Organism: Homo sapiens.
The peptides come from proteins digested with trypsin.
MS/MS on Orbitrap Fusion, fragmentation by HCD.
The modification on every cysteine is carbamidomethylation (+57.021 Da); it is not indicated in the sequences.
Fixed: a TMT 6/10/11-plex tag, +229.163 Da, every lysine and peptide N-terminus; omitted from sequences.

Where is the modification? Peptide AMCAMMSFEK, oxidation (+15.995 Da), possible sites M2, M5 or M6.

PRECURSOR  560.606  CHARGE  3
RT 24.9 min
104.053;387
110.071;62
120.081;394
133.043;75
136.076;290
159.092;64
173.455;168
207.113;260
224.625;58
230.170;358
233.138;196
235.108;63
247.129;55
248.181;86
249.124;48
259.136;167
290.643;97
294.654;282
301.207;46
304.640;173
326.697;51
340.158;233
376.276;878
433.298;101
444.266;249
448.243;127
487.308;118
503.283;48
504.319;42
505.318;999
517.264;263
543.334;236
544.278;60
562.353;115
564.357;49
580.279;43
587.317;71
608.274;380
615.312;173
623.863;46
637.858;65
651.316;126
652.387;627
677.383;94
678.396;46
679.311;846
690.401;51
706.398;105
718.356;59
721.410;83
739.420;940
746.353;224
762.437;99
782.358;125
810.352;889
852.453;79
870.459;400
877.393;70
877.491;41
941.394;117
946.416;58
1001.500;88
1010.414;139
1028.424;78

So it is M2: AM(+15.99)CAMMSFEK. Evidence: b2 at 448.243, b3 at 608.274 and b4 at 679.311. Fits M2. Does not fit M5. Agreement with b4 at 679.311, b5 at 810.352 and y5 at 870.459 is found for M2 but not for M6.

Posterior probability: 99%
Ion assignments: 505.318 y2 | 739.420 y4 | 810.352 b5 | 376.276 y1 | 679.311 b4 | 652.387 y3 | 870.459 y5 | 120.081 immonium F | 104.053 immonium M | 608.274 b3 | 230.170 cleaved tag | 207.113 internal-SF-CO | 746.353 b5-CH4SO | 615.312 b4-CH4SO | 1010.414 b7-H2O | 448.243 b2 | 651.316 a4 | 782.358 a5 | 487.308 y2-H2O | 941.394 b6 | 1001.500 y6 | 721.410 y4-H2O | 852.453 y5-H2O | 1028.424 b7 | 133.043 immonium C(cam) | 877.393 b6-CH4SO | 235.108 internal-SF | 544.278 b3-CH4SO | 326.697 y3^2 | 301.207 b1 | 580.279 a3